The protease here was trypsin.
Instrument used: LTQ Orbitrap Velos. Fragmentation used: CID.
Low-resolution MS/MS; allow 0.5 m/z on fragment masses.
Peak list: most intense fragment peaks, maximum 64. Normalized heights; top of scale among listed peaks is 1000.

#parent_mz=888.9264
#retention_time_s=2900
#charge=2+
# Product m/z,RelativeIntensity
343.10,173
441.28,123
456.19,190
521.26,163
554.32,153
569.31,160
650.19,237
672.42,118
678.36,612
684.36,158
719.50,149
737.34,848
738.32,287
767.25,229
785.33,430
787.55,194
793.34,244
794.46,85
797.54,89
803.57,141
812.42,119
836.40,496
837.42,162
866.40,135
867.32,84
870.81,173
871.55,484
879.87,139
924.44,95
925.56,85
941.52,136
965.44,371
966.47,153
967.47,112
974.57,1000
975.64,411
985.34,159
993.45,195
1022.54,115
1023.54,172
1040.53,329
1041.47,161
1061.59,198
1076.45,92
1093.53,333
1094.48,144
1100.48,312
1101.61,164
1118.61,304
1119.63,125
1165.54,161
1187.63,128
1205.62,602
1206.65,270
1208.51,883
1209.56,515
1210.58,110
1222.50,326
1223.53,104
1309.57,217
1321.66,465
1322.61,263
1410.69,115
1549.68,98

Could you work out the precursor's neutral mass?
1775.838 Da, calculated as (m/z − 1.00728) × 2.

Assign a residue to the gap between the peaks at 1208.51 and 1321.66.
The difference is 113.15, which corresponds to leucine or isoleucine (L/I), residue mass 113.08.

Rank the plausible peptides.
LNDLLDQEVSETDASK (near certain)

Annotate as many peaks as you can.
521.26 y5 | 650.19 y6 +E | 737.34 y7 +S | 836.40 y8 +V | 965.44 y9 +E | 1093.53 y10 +Q | 1208.51 y11 +D | 1321.66 y12 +L | 1549.68 y14 +DL | 343.10 b3 +LND | 456.19 b4 +L | 569.31 b5 +L | 684.36 b6 +D | 812.42 b7 +Q | 941.52 b8 +E | 1040.53 b9 +V | 1076.45 y10-NH3 | 924.44 b8-NH3 | 1022.54 b9-H2O | 1023.54 b9-NH3 | 879.87 prec-H2O++ | 738.32 y7 13C | 837.42 y8 13C | 966.47 y9 13C | 1041.47 b9 13C | 1094.48 y10 13C | 1209.56 y11 13C | 1322.61 y12 13C

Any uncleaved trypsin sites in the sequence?
No site was missed.

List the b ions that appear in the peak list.
b3, b4, b5, b6, b7, b8 and b9.

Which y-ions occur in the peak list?
y5, y6, y7, y8, y9, y10, y11, y12 and y14.

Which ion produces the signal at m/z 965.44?
m/z 965.44 is y9: the last 9 residues (EVSETDASK), charge 1+.